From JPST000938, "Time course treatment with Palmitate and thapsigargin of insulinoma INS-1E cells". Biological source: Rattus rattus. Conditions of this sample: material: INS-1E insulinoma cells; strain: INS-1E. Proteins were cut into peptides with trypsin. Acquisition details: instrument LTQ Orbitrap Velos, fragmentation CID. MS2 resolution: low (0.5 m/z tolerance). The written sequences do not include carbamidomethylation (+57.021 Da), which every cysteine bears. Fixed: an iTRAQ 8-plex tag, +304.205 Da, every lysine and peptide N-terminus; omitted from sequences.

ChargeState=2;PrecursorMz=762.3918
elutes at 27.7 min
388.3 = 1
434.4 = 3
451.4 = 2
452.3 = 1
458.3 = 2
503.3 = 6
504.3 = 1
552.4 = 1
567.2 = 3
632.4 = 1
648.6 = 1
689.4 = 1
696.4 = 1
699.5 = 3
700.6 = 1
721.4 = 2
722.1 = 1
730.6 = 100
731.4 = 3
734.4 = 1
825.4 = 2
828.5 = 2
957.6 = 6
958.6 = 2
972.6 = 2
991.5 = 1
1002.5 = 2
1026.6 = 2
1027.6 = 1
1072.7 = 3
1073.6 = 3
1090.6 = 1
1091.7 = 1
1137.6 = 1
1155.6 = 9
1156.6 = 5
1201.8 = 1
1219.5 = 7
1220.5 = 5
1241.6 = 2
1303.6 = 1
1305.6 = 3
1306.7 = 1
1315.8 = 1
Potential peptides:
1) M[+15.9949]DEEFTK (confidence 90%)
Mods: oxidation on M1 | Formula: C52[13C]14H106N14[15N]2O22S | Bond coverage: 5 of 6 | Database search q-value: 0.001 | Order not shown by the fragments: none
Matched peaks:
388.3 = 1 unknown
434.4 = 3 y1-NH3
451.4 = 2 y1
452.3 = 1 unknown
458.3 = 2 unknown
503.3 = 6 unknown
504.3 = 1 unknown
552.4 = 1 unknown
567.2 = 3 b2
632.4 = 1 unknown
648.6 = 1 unknown
689.4 = 1 unknown
696.4 = 1 unknown
699.5 = 3 y3
700.6 = 1 y3 13C
721.4 = 2 unknown
722.1 = 1 unknown
730.6 = 100 unknown
731.4 = 3 unknown
734.4 = 1 unknown
825.4 = 2 b4
828.5 = 2 unknown
957.6 = 6 y5
958.6 = 2 y5 13C
972.6 = 2 b5
991.5 = 1 unknown
1002.5 = 2 unknown
1026.6 = 2 unknown
1027.6 = 1 unknown
1072.7 = 3 y6
1073.6 = 3 unknown
1090.6 = 1 unknown
1091.7 = 1 unknown
1137.6 = 1 unknown
1155.6 = 9 unknown
1156.6 = 5 unknown
1201.8 = 1 unknown
1219.5 = 7 unknown
1220.5 = 5 unknown
1241.6 = 2 unknown
1303.6 = 1 unknown
1305.6 = 3 unknown
1306.7 = 1 unknown
1315.8 = 1 unknown